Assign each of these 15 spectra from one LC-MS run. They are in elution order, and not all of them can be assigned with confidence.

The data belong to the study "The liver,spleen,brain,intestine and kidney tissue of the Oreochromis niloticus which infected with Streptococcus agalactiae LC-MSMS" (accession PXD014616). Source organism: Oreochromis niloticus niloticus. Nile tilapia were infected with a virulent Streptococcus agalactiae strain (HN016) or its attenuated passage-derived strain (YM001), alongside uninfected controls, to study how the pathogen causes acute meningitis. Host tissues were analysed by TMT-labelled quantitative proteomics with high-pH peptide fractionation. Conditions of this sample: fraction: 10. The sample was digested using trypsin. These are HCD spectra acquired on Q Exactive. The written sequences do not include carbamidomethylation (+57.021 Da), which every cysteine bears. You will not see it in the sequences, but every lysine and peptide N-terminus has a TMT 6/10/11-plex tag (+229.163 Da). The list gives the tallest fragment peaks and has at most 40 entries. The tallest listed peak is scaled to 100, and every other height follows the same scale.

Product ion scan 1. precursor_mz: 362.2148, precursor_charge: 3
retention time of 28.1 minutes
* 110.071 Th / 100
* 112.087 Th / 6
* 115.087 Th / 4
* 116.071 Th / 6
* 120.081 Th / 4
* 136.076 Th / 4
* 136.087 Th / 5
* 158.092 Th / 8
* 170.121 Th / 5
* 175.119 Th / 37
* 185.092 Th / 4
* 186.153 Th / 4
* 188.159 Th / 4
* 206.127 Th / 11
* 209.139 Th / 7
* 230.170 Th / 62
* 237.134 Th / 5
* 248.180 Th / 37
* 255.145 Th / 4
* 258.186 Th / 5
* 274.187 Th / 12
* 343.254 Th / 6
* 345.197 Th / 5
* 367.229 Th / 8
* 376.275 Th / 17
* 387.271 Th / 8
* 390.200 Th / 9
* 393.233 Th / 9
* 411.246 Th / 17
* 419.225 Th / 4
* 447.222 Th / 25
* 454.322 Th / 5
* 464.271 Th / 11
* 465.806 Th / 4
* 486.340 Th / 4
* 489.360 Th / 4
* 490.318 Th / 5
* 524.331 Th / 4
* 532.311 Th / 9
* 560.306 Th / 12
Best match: CGLIHVR selected as M+1
Reliability: very strong
Order not fixed by the main ion series: none
Fragment annotation:
imm. H	110.071
tag ion	230.170
y1	175.119
b2	447.222
y3	411.246
b3	560.306
y2	274.187
y3 2+	206.127
a3	532.311
b1	390.200
y3-H2O	393.233
y1-NH3	158.092
internal HV-CO	209.139
imm. R-NH3	112.087
internal HV	237.134
a2	419.225
y4	524.331

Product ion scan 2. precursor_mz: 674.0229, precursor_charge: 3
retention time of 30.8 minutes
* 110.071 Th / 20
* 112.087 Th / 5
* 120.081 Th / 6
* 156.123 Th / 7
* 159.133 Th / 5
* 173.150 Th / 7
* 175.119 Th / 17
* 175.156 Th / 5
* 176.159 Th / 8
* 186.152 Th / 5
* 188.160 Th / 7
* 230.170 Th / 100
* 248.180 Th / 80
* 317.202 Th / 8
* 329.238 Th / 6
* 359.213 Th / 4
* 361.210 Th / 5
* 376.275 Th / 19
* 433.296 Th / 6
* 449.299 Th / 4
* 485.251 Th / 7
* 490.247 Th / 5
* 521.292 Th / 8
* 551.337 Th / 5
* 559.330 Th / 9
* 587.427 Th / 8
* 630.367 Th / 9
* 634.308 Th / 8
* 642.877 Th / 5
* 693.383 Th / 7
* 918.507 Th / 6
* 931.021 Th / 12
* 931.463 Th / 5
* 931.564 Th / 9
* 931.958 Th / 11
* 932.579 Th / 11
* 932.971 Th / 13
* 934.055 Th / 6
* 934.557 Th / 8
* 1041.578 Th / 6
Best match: MGTDSTRPPSGPTEK selected as M+1
Reliability: moderate
Fragment annotation:
tag ion	230.170
y1	376.275
y8 2+	521.292
b4	634.308
y11 2+	693.383
y8	1041.578
imm. R-NH3	112.087
b1	361.210

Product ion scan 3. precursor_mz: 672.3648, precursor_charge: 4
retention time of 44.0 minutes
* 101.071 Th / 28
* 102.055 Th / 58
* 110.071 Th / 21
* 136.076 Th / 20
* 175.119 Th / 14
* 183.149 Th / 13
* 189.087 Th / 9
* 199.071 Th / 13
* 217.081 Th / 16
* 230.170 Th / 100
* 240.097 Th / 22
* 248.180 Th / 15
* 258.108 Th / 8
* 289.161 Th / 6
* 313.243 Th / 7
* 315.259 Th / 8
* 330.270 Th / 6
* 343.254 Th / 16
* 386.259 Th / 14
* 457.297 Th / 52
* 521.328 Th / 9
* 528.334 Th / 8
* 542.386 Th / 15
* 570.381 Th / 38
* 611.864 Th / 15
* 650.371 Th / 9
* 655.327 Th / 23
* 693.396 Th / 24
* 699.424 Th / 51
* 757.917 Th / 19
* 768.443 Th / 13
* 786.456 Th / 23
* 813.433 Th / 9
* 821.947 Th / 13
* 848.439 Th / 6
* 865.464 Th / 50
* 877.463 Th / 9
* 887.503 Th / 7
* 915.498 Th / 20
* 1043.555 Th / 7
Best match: INLESEQQEYKPIGTAHNR selected as M+1
Reliability: very strong
Order not fixed by the main ion series: P12-I13, G14-H17
Fragment annotation:
tag ion	230.170
imm. E	102.055
b2	457.297
b4	699.424
y8	865.464
b3	570.381
imm. Q	101.071
y10 2+	693.396
b5	786.456
y6	655.327
internal EQ-H2O	240.097
imm. H	110.071
b6	915.498
imm. Y	136.076
y11 2+	757.917
internal ES	217.081
b1	343.254
y9 2+	611.864
a3	542.386
y1	175.119
b5-H2O	768.443
internal ES-H2O	199.071
y12 2+	821.947
y12-NH3 2+	813.433
y13-NH3 2+	877.463
internal ES-CO	189.087
internal EYK	650.371
internal YK	521.328
a1	315.259
internal EQ	258.108
b7	1043.555
a6	887.503
y2	289.161
y8-NH3	848.439

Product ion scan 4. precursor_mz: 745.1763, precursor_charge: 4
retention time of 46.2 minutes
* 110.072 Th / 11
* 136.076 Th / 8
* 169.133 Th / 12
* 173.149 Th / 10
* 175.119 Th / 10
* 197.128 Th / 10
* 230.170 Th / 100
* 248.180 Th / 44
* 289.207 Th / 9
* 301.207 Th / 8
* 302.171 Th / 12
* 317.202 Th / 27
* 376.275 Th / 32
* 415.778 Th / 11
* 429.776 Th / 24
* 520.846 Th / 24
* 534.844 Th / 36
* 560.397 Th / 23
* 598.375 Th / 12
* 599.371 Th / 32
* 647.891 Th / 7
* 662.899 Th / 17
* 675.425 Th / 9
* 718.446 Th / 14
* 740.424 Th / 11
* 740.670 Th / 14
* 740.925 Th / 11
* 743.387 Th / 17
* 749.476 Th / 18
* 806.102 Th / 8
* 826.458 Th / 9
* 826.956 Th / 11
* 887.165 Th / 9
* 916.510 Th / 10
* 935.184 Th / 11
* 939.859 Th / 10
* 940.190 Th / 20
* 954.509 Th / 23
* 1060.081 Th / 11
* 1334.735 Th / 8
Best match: SPSKPLPEQNDEYKDALK selected as M+2
Reliability: very strong
Order not fixed by the main ion series: P2-K4, P5-L6, P7-E8, Q9-D11, Y13-K14, A16-L17
Fragment annotation:
tag ion	230.170
b6 2+	534.844
y1	376.275
b1	317.202
b4 2+	429.776
y12 2+	954.509
y3	560.397
y7 2+	662.899
prec-NH3 4+ iso1	740.670
y6 2+	598.375
b11 2+ iso1	826.956
prec-NH3 4+ iso2	740.925
prec-NH3 4+	740.424
a1	289.207
y4	675.425
y17 3+	887.165
b11 2+	826.458
imm. Y	136.076
b15 3+	806.102
b8 2+	647.891

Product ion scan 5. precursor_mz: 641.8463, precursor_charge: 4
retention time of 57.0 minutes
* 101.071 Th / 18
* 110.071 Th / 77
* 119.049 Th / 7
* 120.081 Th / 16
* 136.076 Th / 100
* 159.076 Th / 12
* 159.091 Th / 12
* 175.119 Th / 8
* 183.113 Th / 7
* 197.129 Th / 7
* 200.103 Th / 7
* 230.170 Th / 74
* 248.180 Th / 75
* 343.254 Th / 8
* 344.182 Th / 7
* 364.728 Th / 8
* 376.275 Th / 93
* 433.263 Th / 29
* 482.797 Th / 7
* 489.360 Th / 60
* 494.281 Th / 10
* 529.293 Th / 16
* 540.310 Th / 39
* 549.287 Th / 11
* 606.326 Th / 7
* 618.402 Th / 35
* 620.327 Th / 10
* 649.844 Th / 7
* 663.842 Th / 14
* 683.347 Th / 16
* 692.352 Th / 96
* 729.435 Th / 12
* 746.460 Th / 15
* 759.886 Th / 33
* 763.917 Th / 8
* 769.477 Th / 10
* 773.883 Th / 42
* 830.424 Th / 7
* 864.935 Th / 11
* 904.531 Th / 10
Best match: KYDVDCSGYISAQELK selected as M+1
Reliability: very strong
Order not fixed by the main ion series: K1-D3, S11-A12
Fragment annotation:
imm. Y	136.076
b8 2+	692.352
y1	376.275
tag ion	230.170
y2	489.360
b9 2+	773.883
b5 2+	540.310
y3	618.402
b3 2+	433.263
imm. Q	101.071
b8-H2O 2+	683.347
y4	746.460
b7 2+	663.842
internal SA	159.076
y4-NH3	729.435
b11-H2O 2+	864.935
b6 2+	620.327
y6	904.531
y4-H2O 2+	364.728
b4 2+	482.797
internal AQ	200.103
b10 2+	830.424

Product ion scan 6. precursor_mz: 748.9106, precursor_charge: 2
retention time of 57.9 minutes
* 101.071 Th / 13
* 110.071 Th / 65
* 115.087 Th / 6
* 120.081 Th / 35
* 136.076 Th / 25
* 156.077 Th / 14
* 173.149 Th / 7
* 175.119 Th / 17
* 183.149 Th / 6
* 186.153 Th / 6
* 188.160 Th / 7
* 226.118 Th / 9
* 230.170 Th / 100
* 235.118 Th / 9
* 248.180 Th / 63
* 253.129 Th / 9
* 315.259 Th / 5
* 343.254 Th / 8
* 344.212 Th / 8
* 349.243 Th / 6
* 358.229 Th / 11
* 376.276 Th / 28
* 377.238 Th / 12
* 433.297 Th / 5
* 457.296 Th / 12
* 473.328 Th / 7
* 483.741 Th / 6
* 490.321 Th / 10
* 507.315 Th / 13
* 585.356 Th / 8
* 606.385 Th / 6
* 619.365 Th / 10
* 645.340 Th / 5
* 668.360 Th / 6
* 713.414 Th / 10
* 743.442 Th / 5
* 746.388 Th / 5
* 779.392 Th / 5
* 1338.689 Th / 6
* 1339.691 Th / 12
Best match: FLEVECGGK
Reliability: strong
Order not fixed by the main ion series: E5-G7
Fragment annotation:
tag ion	230.170
imm. F	120.081
y1	376.276
b1	377.238
b2	490.321
b3	619.365
a1	349.243
y2	433.297
y5	779.392

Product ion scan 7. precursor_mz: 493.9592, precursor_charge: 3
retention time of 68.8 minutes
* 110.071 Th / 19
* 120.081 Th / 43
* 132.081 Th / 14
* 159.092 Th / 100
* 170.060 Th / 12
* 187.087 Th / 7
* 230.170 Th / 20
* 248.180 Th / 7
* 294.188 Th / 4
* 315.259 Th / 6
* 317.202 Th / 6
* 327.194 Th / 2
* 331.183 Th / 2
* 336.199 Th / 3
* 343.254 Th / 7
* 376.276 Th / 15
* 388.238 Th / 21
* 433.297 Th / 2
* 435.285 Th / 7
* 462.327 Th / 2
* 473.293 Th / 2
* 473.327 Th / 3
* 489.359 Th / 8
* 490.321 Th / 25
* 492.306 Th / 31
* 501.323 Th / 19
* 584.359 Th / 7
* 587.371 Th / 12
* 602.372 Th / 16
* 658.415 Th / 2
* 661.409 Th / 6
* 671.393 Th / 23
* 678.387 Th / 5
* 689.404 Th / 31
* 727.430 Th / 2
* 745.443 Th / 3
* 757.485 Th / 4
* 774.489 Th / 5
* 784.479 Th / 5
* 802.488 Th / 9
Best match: IFPASFPN[Deamidated]K
Reliability: weak
Alternatives: IFPASFPNK selected as M+1 - weak
The extra dalton could be deamidation or an isotope peak.
Fragment annotation (first sequence):
imm. F	120.081
b2	490.321
tag ion	230.170
y1	376.276
b3	587.371
b1	343.254
a1	315.259
b5	745.443
b5-H2O	727.430
b4	658.415
y2-H2O	473.293
a2	462.327

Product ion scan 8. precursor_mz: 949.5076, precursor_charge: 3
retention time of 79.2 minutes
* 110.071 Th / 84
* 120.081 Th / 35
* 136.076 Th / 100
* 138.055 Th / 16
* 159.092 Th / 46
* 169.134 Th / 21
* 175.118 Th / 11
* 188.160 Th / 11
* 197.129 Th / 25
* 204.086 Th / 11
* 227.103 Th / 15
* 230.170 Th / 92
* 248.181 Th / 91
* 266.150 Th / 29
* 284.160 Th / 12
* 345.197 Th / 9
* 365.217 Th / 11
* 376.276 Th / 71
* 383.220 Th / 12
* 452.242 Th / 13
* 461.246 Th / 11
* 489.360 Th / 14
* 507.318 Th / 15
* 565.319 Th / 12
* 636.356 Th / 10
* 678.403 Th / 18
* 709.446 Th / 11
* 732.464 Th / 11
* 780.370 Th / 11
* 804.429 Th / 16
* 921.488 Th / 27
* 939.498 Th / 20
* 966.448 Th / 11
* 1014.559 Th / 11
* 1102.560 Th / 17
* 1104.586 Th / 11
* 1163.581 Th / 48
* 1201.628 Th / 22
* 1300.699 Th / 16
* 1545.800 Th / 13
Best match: YTALSSSYVVPVSVPEATEEMK selected as M+1
Reliability: strong
Order not fixed by the main ion series: Y1-A3, P11-V14, P15-E19
Fragment annotation:
imm. Y	136.076
tag ion	230.170
y1	376.276
y8	1163.581
internal PVS-H2O	266.150
b7-H2O	921.488
b9	1201.628
b7	939.498
b4	678.403
b8	1102.560
b10	1300.699
y2	507.318
y12	1545.800
internal PVS	284.160
b3	565.319
y3	636.356

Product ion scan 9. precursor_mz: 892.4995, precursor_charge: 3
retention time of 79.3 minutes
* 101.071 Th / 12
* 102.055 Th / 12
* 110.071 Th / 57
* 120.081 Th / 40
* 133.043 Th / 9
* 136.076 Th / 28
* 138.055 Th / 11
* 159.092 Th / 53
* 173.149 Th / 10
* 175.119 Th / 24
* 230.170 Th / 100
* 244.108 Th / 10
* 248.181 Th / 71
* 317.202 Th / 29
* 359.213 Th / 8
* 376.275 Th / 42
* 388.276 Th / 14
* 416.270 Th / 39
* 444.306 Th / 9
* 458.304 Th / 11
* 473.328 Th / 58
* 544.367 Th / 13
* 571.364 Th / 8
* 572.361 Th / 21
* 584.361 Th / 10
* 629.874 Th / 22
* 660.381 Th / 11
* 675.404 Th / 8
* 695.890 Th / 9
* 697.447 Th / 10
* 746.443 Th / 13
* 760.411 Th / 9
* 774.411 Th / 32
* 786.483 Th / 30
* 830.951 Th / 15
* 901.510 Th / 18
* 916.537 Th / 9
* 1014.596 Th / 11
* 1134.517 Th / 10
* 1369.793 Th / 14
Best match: KLGGTIDDCELIDGLVLTQR selected as M+1
Reliability: strong
Order not fixed by the main ion series: K1-T5, I6-D7, C9-E10, G14-Q19
Fragment annotation:
tag ion	230.170
b10 2+	774.411
y7	786.483
y1	175.119
b8 2+	629.874
b7 2+	572.361
y8	901.510
b11 2+	830.951
imm. Q	101.071
imm. E	102.055
b5 2+	458.304
y9	1014.596
imm. C(cam)	133.043

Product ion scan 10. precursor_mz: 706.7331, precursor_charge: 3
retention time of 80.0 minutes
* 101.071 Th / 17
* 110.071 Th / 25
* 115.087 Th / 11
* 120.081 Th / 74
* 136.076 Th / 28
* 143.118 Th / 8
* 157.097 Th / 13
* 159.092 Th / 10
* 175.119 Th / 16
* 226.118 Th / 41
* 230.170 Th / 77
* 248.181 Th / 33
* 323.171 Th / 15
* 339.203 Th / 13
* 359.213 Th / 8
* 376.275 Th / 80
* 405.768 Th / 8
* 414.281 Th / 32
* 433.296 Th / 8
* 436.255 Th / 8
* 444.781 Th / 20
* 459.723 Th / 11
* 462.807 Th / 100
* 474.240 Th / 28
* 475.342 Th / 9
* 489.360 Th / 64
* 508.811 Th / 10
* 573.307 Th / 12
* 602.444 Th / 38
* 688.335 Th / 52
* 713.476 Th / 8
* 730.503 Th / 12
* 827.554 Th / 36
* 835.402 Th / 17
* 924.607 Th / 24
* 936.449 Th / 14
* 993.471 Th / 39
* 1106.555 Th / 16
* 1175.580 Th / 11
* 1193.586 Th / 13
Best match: EDVDFTGLSPPQILK selected as M+1
Reliability: very strong
Order not fixed by the main ion series: none
Fragment annotation:
y6 2+	462.807
y1	376.275
tag ion	230.170
imm. F	120.081
y2	489.360
b4	688.335
internal PQ	226.118
b7	993.471
y3	602.444
y5	827.554
y5 2+	414.281
b2	474.240
y6	924.607
b5	835.402
imm. Q	101.071
b8	1106.555
internal PPQ	323.171
b6	936.449
internal PQI	339.203
b9	1193.586
y4	730.503
b3	573.307
b9-H2O	1175.580
b1	359.213
internal PPQI	436.255
y5-NH3 2+	405.768
y4-NH3	713.476

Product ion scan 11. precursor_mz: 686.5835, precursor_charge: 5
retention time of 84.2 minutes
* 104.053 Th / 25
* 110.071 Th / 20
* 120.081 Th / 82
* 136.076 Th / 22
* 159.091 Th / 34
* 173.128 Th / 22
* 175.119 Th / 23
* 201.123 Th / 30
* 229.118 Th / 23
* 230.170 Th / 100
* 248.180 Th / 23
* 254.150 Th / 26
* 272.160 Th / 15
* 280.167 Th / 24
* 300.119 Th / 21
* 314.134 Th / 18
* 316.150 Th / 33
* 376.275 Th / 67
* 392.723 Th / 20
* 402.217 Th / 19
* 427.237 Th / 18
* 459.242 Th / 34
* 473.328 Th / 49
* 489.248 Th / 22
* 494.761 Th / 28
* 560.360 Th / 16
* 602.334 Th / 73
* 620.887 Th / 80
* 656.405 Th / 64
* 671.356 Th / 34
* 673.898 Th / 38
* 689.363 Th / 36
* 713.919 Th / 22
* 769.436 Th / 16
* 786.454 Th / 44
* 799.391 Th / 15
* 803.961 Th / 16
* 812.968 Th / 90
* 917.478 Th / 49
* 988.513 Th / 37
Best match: GDSISLDALSALSETLPTDAPKPESPK selected as M+2
Reliability: very strong
Order not fixed by the main ion series: G1-D2, L6-D7, L9-L16, P17-T18, P21-K22, P23-E24
Fragment annotation:
tag ion	230.170
y11 2+	812.968
y7 2+	620.887
b4	602.334
y1	376.275
y8 2+	656.405
b7	917.478
y2	473.328
y5	786.454
b8	988.513
b5	689.363
b5-H2O	671.356
internal DSI	316.150
internal SI	201.123
internal ALS-H2O	254.150
internal LD	229.118
y9 2+	713.919
b3	489.248
internal SI-CO	173.128
b2	402.217
internal PTD	314.134
y5-NH3	769.436
y3	560.360
y11-H2O 2+	803.961
internal ALS	272.160

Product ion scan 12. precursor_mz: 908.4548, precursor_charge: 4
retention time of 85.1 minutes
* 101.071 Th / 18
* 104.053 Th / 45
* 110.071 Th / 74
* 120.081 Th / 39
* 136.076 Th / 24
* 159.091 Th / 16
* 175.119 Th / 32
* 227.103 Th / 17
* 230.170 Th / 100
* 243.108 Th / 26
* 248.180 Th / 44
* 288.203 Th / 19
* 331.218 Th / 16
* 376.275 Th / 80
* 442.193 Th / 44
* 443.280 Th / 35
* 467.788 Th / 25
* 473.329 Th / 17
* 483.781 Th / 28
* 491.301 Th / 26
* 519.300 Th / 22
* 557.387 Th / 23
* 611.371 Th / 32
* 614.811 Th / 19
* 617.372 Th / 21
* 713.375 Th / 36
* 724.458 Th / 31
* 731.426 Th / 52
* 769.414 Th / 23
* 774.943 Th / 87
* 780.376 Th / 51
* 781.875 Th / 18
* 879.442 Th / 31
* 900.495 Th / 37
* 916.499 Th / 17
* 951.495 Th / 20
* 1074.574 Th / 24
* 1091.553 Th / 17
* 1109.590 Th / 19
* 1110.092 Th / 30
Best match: KQFISGNLDSPEGSLDAMMQAAVCEDK selected as M+2
Reliability: weak
Alternatives: KQFISGNLDSPEGSLDAMMQ[Deamidated]AAVCEDK selected as M+1 - weak
The extra dalton could be deamidation or an isotope peak.
Fragment annotation (first sequence):
tag ion	230.170
b10 2+	774.943
y1	376.275
b9 2+	731.426
y4	780.376
imm. M	104.053
imm. F	120.081
y5	879.442
b17 2+ iso1	1110.092
y2	491.301
b7 2+	617.372
b14-NH3 2+	951.495
b17 2+	1109.590
imm. Q	101.071
b13 2+	916.499

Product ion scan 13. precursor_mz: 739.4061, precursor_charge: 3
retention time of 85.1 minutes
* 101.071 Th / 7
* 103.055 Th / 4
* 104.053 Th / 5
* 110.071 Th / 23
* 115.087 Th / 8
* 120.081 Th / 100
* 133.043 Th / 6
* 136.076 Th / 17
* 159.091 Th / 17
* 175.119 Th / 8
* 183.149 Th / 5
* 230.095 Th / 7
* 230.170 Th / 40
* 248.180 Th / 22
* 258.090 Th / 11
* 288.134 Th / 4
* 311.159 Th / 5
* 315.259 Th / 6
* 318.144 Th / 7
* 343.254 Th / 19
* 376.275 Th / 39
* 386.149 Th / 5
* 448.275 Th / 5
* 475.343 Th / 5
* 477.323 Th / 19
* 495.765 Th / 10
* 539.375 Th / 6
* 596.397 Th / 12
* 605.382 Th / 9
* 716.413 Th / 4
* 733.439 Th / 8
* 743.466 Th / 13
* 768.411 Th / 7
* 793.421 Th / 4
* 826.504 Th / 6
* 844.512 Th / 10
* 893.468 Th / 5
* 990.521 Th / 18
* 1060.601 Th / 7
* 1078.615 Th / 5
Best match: LPVGFTFSFPCQQTK selected as M+1
Reliability: very strong
Order not fixed by the main ion series: P2-V3, F7-S8
Fragment annotation:
imm. F	120.081
tag ion	230.170
y1	376.275
b1	343.254
y2	477.323
y6	990.521
b5	743.466
b4	596.397
internal PC	258.090
b6	844.512
y6 2+	495.765
y3	605.382
y4	733.439
imm. Q	101.071
internal PC-CO	230.095
b8-H2O	1060.601
b3	539.375
b6-H2O	826.504
imm. C(cam)	133.043
a1	315.259
internal PCQ	386.149
y5	893.468
b8	1078.615
y4-NH3	716.413

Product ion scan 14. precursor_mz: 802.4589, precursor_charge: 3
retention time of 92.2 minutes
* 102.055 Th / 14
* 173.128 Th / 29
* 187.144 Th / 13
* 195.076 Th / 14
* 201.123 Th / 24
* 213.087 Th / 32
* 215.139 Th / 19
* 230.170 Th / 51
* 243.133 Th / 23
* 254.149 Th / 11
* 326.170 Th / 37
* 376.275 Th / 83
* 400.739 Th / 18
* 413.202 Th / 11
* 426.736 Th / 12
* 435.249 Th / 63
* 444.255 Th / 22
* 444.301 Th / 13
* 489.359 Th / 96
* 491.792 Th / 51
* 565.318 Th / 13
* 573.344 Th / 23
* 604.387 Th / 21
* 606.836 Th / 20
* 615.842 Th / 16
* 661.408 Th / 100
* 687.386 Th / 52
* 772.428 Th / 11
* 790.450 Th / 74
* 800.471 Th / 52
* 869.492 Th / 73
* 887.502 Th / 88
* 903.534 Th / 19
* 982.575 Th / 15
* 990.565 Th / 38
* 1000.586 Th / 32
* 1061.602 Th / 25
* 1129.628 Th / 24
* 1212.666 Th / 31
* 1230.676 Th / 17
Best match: TIENLSIETLASLEGDLK selected as M+1
Reliability: very strong
Order not fixed by the main ion series: T1-I2
Fragment annotation:
y4	661.408
y2	489.359
b6	887.502
y1	376.275
y5	790.450
b6-H2O	869.492
b4	687.386
b5	800.471
tag ion	230.170
y7	990.565
b7	1000.586
b9-H2O	1212.666
internal LS-CO	173.128
y8	1061.602
b8	1129.628
internal LS	201.123
b3	573.344
internal IE	243.133
y3	604.387
y6	903.534
internal TL	215.139
b9	1230.676
b7-H2O	982.575
imm. E	102.055
internal TL-CO	187.144
b2	444.301

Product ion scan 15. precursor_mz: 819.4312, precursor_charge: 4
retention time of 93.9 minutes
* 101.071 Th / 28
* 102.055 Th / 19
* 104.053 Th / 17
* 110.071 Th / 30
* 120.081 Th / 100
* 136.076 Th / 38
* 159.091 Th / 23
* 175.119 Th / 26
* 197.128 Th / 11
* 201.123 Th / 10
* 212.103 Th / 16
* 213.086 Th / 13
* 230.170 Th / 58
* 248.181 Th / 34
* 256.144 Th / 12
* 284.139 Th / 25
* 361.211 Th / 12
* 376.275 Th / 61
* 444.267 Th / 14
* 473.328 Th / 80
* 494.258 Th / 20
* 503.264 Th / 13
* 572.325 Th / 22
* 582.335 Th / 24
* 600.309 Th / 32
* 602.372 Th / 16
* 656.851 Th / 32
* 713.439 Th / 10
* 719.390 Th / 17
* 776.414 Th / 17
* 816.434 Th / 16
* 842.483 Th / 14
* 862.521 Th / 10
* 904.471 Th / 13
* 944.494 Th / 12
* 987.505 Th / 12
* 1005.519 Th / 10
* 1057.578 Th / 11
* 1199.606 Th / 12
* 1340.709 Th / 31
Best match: VDQFGQTVGAGSLVDVMPWLQSFPNPVR selected as M+1
Reliability: strong
Order not fixed by the main ion series: V1-D2, V8-M17, P18-W19, S22-F23, P24-V27
Fragment annotation:
imm. F	120.081
tag ion	230.170
y11	1340.709
imm. Q	101.071
y1	175.119
y5	582.335
imm. W	159.091
b3	572.325
b4	719.390
b5	776.414
imm. M	104.053
y7	816.434
b2	444.267
b6	904.471
y8	944.494
b7-H2O	987.505
y9	1057.578
b7	1005.519